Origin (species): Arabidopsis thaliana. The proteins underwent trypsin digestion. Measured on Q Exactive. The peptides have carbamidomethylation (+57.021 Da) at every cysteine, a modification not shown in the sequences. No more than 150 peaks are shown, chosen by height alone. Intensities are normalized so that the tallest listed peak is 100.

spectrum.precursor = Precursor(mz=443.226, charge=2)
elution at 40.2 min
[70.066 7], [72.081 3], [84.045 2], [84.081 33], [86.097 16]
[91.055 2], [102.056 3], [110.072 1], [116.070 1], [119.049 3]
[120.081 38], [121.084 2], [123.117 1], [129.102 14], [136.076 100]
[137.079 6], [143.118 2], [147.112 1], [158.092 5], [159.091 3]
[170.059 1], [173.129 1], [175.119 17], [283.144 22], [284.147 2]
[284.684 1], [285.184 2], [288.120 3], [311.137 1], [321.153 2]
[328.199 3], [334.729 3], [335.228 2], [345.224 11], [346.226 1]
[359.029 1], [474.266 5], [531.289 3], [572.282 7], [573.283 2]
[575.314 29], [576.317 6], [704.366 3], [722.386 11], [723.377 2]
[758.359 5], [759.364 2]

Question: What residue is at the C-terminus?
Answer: R = arginine.

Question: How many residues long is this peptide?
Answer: Peptide length = 7 residues.

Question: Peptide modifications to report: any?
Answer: Modifications to report: none.

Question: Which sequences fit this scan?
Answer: YFTEGIR
Chance of being right: 99%

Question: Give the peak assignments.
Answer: y1 +R at 175.119; y3 +GI at 345.224; y4 +E at 474.266; y5 +T at 575.314; y6 +F at 722.386; b2 +YF at 311.137; y1-NH3 at 158.092; y3-NH3 at 328.199; y6-H2O at 704.366; a2 at 283.144; int(TEG) at 288.120; E-H2O immonium at 84.045; L/I immonium at 86.097; E immonium at 102.056; F immonium at 120.081; Y immonium at 136.076; F immonium M+1 at 121.084; Y immonium M+1 at 137.079; a2 M+1 at 284.147; y3 M+1 at 346.226; y5 M+1 at 576.317

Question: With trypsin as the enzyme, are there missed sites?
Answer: Zero.

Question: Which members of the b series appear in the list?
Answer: b2.